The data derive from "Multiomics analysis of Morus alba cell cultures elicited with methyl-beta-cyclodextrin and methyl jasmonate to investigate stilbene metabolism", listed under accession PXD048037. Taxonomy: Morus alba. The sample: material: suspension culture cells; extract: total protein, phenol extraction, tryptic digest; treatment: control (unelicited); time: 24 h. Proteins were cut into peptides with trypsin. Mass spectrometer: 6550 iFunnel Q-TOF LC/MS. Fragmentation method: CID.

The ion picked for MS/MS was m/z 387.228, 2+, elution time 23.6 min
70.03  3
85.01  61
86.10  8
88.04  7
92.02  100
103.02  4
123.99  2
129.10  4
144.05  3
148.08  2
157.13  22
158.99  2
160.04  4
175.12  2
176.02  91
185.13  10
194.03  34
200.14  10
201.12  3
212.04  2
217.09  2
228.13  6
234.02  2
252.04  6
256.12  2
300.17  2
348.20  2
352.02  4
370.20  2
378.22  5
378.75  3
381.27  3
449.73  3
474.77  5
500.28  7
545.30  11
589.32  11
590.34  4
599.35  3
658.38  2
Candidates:
* AIATELR [0.30]
* something unlisted [0.70]
Annotation:
y1 +R	175.12
y5	589.32
b2 +AI	185.13
b6	599.35
y4-H2O	500.28
a2	157.13
immonium L/I	86.10